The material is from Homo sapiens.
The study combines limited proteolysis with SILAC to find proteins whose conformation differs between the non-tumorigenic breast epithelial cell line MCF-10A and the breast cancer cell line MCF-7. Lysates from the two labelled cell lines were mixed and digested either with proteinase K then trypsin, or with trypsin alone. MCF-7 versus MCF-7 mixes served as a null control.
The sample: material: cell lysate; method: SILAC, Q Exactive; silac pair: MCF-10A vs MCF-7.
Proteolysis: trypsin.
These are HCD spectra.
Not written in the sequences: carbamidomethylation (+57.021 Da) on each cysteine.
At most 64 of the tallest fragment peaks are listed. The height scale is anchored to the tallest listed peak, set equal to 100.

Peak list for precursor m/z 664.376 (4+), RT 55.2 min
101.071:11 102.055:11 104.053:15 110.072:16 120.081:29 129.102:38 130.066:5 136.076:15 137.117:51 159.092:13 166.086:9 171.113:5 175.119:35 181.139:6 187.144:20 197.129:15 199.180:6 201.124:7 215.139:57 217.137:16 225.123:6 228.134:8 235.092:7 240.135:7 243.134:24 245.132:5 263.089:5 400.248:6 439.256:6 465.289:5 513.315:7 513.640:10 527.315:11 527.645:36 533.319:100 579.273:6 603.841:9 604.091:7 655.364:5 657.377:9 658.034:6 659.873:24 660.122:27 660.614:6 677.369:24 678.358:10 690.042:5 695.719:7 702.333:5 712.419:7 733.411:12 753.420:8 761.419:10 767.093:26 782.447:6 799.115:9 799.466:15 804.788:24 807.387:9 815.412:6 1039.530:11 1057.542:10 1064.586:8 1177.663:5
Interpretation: ELLTLDEKDPRRLFEGNALLRR
Estimated confidence: 90%
Modified residues: none
Formula: C116H196N36O35
Calculated monoisotopic mass: 2653.4664 Da
Intensity explained: 47%
Bond coverage: 8 of 21
Measured neutral mass: 2653.475 Da
Order not shown by the fragments: E1-L2, E7-D9, P10-E15, G16-R21
Fragment annotation:
102.055 a1
120.081 imm(F)
175.119 y1
215.139 a2
225.123 b2-H2O
243.134 b2
400.248 y7++
439.256 b4-H2O
533.319 y13+++
603.841 y20++++
604.091 y20++++ 13C
657.377 y16+++
659.873 precursor-H2O++++
660.122 precursor-NH3++++
695.719 y17+++
733.411 y18+++
767.093 y19+++
804.788 y20+++
1039.530 b9-H2O
1057.542 b9